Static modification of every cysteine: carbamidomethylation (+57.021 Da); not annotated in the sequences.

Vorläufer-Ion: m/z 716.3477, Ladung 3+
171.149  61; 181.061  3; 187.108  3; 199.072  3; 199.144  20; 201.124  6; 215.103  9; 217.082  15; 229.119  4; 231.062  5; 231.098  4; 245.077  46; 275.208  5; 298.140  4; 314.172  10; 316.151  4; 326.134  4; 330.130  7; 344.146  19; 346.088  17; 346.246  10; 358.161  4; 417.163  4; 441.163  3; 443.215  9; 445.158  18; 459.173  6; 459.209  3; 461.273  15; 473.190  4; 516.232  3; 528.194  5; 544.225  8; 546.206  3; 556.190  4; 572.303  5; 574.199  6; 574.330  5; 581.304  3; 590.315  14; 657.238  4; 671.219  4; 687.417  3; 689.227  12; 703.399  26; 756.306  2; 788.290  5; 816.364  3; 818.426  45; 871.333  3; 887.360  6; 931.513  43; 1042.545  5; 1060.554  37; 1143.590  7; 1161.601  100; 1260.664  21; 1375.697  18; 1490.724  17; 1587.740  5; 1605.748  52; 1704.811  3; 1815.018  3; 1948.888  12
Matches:
1. VVDEVDDDVTEIDLEDAKK, probability 99%
Modified residues: none
Precursor error: +2.2 ppm
Matched intensity: 90%
Protein: Transcription termination/antitermination protein NusA (nusA, A0A0B7GWF1)
Residues: 62-80
Measured neutral mass: 2146.021 Da
Stretches of unproven order: none
Ions assigned:
171.149  61 "a(2)"; 181.061  3 "none"; 187.108  3 "int(VD-CO)"; 199.072  3 "none"; 199.144  20 "b(2)"; 201.124  6 "int(VT)"; 215.103  9 "int(VD)"; 217.082  15 "int(DE-CO)"; 229.119  4 "int(EV)"; 231.062  5 "int(DD)"; 231.098  4 "int(TE)"; 245.077  46 "int(DE)"; 275.208  5 "y(2)"; 298.140  4 "int(DVT-H2O)"; 314.172  10 "b(3)"; 316.151  4 "int(DVT)"; 326.134  4 "int(VDE-H2O)"; 330.130  7 "int(VDD)"; 344.146  19 "int(VDE)"; 346.088  17 "int(DDD)"; 346.246  10 "y(3)"; 358.161  4 "int(EID)"; 417.163  4 "none"; 441.163  3 "none"; 443.215  9 "b(4)"; 445.158  18 "int(VDDD)"; 459.173  6 "int(DEVD)"; 459.209  3 "int(TEID)"; 461.273  15 "y(4)"; 473.190  4 "int(DLED)"; 516.232  3 "none"; 528.194  5 "none"; 544.225  8 "none"; 546.206  3 "none"; 556.190  4 "none"; 572.303  5 "y(5)-H2O"; 574.199  6 "none"; 574.330  5 "none"; 581.304  3 "y(10)^2"; 590.315  14 "y(5)"; 657.238  4 "none"; 671.219  4 "none"; 687.417  3 "none"; 689.227  12 "none"; 703.399  26 "y(6)"; 756.306  2 "none"; 788.290  5 "none"; 816.364  3 "none"; 818.426  45 "y(7)"; 871.333  3 "none"; 887.360  6 "b(8)"; 931.513  43 "y(8)"; 1042.545  5 "y(9)-H2O"; 1060.554  37 "y(9)"; 1143.590  7 "y(10)-H2O"; 1161.601  100 "y(10)"; 1260.664  21 "y(11)"; 1375.697  18 "y(12)"; 1490.724  17 "y(13)"; 1587.740  5 "y(14)-H2O"; 1605.748  52 "y(14)"; 1704.811  3 "y(15)"; 1815.018  3 "none"; 1948.888  12 "y(17)"

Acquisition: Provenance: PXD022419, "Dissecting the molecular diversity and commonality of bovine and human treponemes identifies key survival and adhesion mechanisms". Conditions of this sample: organism: Treponema phagedenis; material: cell pellet. Protein digestion was performed with trypsin. MS used: Q Exactive.